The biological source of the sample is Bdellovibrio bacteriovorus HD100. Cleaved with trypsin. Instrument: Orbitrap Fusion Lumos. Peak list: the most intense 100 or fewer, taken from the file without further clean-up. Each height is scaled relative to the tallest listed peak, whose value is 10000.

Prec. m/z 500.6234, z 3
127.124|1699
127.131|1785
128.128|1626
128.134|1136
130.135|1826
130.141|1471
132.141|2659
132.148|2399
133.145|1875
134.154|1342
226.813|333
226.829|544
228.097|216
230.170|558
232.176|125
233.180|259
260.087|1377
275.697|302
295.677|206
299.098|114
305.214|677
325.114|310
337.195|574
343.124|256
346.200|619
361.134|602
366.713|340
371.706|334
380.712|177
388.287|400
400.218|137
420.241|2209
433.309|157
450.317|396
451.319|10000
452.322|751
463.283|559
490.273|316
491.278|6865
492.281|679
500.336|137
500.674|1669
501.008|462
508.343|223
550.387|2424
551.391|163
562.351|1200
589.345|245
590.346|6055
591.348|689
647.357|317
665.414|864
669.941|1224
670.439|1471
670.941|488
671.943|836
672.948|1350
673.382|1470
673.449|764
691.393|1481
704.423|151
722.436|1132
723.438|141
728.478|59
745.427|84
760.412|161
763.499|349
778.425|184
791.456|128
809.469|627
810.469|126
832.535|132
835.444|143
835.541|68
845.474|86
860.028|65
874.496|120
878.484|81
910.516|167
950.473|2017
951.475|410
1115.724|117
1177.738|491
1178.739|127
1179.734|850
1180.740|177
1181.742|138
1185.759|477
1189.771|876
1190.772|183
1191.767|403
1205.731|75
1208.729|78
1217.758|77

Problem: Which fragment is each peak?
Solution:
reporter 127.124
reporter 127.131
reporter 128.128
reporter 128.134
reporter 130.135
reporter 130.141
reporter 132.141
reporter 132.148
reporter 133.145
reporter 134.154
internal-SGD 260.087
y2^2 275.697
tag ion 305.214
internal-TSGD 361.134
b1 420.241
y1-H2O 433.309
y1 451.319
y1 isotope 452.322
a2 463.283
b2 491.278
b2 isotope 492.281
y2 550.387
y2 isotope 551.391
a3 562.351
b3 590.346
b3 isotope 591.348
y3 665.414
b4-H2O 673.382
b4 691.393
y4-H2O 704.423
y4 722.436
y4 isotope 723.438
b5-H2O 760.412
b5 778.425
y5-H2O 791.456
y5 809.469
y5 isotope 810.469
b6 835.444
y6 910.516
b7 950.473
b7 isotope 951.475

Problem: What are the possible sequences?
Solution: (tmtpro)-DAVTSGDVK(tmtpro) [99%]

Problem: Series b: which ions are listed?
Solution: b1, b2, b3, b4, b5, b6 and b7.